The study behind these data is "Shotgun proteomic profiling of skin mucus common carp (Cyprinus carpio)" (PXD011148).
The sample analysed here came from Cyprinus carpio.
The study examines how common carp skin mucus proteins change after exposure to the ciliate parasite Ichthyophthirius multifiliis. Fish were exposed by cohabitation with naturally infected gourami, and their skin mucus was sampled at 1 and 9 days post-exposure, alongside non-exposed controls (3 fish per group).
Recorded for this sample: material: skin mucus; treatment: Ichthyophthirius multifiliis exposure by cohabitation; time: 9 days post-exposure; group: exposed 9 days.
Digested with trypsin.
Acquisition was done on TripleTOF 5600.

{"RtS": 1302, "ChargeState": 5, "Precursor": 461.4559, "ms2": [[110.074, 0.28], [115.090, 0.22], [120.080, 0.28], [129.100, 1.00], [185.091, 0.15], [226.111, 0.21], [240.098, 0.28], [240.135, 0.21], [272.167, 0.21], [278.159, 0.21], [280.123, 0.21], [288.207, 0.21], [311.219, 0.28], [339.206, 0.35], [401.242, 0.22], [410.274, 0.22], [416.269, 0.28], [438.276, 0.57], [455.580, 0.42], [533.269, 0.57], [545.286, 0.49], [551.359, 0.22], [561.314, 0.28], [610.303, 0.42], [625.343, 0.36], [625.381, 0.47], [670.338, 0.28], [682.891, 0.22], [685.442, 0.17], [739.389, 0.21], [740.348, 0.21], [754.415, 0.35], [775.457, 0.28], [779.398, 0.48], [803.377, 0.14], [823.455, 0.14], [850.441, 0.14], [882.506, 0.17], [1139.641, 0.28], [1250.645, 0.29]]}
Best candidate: QKVVLQQDPQQEKEHSILR
Match confidence: high, 90%
Monoisotopic mass: 2302.2393 Da
Mass error: +1.6 ppm
Bonds covered: 5 of 18
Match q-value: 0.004
Interpreted peaks:
120.08 b2-H2O++
240.14 b2-NH3
288.21 y2
339.21 b3-NH3
438.28 b4-NH3
455.58 y11+++
551.36 b5-NH3
561.31 y9-H2O++
625.34 y10-H2O++
625.38 y5
754.42 y6
882.51 y7
1250.65 y10-NH3